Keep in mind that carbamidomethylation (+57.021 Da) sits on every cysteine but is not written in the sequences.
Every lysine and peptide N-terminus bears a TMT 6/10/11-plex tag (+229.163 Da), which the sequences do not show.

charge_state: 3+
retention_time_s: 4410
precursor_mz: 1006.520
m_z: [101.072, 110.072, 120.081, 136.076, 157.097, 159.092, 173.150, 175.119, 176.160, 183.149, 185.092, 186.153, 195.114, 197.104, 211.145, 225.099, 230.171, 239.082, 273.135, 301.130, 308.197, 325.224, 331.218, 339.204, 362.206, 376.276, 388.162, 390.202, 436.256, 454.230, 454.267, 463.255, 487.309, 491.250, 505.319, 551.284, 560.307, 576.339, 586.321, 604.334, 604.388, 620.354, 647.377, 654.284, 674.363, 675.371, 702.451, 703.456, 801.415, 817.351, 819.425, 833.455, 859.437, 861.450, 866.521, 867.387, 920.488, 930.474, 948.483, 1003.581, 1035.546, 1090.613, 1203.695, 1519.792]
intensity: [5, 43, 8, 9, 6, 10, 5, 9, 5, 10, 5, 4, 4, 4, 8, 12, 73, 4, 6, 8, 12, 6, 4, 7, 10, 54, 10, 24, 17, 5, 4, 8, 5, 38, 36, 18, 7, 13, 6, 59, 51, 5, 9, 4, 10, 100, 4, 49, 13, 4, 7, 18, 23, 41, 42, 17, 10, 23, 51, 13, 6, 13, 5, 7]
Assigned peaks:
- imm. Q, 101.07
- imm. H, 110.07
- imm. Y, 136.08
- int SP-28, 157.10
- imm. W, 159.09
- int PL-28, 183.15
- int SP, 185.09
- int PP, 195.11
- int SH-28, 197.10
- int PL, 211.15
- int SH, 225.10
- intact tag, 230.17
- int HY-28, 273.14
- int HY, 301.13
- int PPL, 308.20
- int PLQ, 339.20
- a1, 362.21
- y1, 376.28
- int SHY, 388.16
- b1, 390.20
- int PPLQ, 436.26
- int PLQD, 454.23
- a2, 463.26
- y2-18, 487.31
- b2, 491.25
- y2, 505.32
- int PPLQD, 551.28
- a3, 576.34
- b3-18, 586.32
- b3, 604.33
- y3, 604.39
- a4, 647.38
- b4, 675.37
- y4, 703.46
- a5, 833.46
- b5, 861.45
- y5, 866.52
- a6, 920.49
- b6-18, 930.47
- b6, 948.48
- y6, 1003.58
- y17^2+, 1035.55
- y7, 1090.61
- y8, 1203.70
- y12, 1519.79
Suggested sequence: CTLAWSPPLQDGGSDISHYVVEK
Confidence: secure
PTMs: only the fixed ones
Chemical formula: C129[13C]8H211N31[15N]2O41S
Monoisotopic mass: 3016.5370 Da
Share of listed intensity explained: 87%
Bonds covered: 15 of 22
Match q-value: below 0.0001
Protein match: Titin (Ttn, A2ASS6)
Residues: 25525-25547
Precursor neutral mass: 3016.538 Da

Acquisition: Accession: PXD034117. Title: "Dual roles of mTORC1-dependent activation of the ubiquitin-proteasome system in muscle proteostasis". The sample was taken from Mus musculus. Experimental condition: material: skeletal muscle. Cleavage enzyme: trypsin. Data acquired on Q Exactive HF.